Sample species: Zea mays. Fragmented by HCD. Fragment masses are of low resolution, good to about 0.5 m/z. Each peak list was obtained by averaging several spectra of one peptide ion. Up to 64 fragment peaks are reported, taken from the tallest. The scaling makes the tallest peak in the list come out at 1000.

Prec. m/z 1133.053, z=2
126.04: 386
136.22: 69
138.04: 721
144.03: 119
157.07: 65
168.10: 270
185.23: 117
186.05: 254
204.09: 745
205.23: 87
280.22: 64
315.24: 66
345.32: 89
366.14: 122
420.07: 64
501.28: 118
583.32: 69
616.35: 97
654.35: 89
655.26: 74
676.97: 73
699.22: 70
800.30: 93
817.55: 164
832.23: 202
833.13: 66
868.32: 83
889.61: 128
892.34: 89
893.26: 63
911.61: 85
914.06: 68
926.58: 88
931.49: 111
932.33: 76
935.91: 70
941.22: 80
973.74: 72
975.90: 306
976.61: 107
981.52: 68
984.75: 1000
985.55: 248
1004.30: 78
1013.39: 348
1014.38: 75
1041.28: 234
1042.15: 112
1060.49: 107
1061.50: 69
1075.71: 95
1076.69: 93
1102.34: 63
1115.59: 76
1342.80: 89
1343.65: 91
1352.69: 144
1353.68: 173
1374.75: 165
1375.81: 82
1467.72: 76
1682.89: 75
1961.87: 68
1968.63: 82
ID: LALPSTGGTDNYGEATSERPTK, 99%
PTMs: none; Chemical formula: C95H153N27O37; Theoretical neutral mass: 2264.0921 Da; Intensity explained: 30%; Bonds covered: 11 of 21; Order taken from the database: L1-A2, G7-T9, N11-Y12, G13-E14, A15-E18, P20-K22
Assignments:
- 136.22: Imm-Y
- 157.07: a(2)
- 185.23: b(2)
- 280.22: b(3)-H2O
- 345.32: y(3)
- 501.28: y(4)
- 583.32: b(6)
- 676.97: y(12)²⁺
- 889.61: y(8)
- 892.34: y(17)²⁺
- 935.91: y(18)²⁺
- 975.90: y(19)-H2O²⁺
- 984.75: y(19)²⁺
- 1041.28: y(20)²⁺
- 1075.71: y(10)
- 1352.69: y(12)
- 1467.72: y(13)
- 1682.89: y(16)